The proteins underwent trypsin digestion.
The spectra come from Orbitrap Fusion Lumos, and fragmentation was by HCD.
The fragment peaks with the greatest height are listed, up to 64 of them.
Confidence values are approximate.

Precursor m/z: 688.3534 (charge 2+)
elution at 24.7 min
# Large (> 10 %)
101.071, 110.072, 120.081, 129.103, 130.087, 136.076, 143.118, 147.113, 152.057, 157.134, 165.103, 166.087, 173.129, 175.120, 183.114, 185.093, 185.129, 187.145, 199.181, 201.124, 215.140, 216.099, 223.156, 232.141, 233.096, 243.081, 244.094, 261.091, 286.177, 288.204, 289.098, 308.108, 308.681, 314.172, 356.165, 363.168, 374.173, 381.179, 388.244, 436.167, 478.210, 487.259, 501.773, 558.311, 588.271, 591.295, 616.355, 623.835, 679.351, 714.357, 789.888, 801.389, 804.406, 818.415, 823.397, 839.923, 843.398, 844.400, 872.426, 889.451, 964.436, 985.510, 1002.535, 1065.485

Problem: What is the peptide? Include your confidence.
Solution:
1. EMILASDVEGRR, probability 99%

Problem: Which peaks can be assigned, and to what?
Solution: 175.12 y1, 388.24 y3, 616.36 y5, 818.42 y7, 889.45 y8, 1002.54 y9, 501.77 y9(2+), 558.31 y10(2+), 623.84 y11(2+), 261.09 b2, 374.17 b3, 487.26 b4, 714.36 y6-NH3, 801.39 y7-NH3, 872.43 y8-NH3, 985.51 y9-NH3, 243.08 b2-H2O, 356.17 b3-H2O, 233.10 a2, 679.35 precursor-H2O(2+), 157.13 int(LA-CO), 185.13 int(LA)

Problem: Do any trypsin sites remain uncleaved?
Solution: 1 skipped, after R11.

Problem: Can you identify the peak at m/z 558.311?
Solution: The signal at m/z 558.311 corresponds to y10(2+), namely the last 10 residues (ILASDVEGRR), charge 2+.

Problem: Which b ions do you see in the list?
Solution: b2, b3 and b4.